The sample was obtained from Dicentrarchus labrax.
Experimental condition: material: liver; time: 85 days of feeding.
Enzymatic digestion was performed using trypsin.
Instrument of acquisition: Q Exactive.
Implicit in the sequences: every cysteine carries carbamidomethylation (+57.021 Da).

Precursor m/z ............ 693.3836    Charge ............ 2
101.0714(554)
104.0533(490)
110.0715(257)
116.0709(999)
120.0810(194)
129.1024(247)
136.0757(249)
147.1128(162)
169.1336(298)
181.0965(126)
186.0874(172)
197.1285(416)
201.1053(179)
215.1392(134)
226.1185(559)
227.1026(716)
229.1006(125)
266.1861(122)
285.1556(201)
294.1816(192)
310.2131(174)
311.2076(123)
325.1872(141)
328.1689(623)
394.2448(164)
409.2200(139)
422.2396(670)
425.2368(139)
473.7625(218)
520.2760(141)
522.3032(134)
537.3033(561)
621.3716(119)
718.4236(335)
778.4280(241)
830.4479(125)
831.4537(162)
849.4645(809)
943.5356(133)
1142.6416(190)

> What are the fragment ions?
y1 (116.0709) | y5 (537.3033) | b2 (229.1006) | b3 (328.1689) | b7 (778.4280) | b8 (849.4645) | b8 2+ (425.2368) | b9 2+ (473.7625) | b11 (1142.6416) | y2-H2O (226.1185) | y2-NH3 (227.1026) | y3-H2O (325.1872) | y4-H2O (422.2396) | y5-NH3 (520.2760) | b8-H2O (831.4537) | a2 (201.1053) | internal-PV-CO (169.1336) | internal-PV (197.1285) | internal-IT (215.1392) | internal-PPV (294.1816) | internal-PVI (310.2131) | internal-TVHA (409.2200) | Q immonium (101.0714) | M immonium (104.0533) | H immonium (110.0715)

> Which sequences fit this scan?
MPVITVHAPPVQP, confident, 98%

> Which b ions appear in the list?
b2, b3, b7, b8, b9 and b11.

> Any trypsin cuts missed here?
No missed cleavages.

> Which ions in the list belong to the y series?
y1 and y5.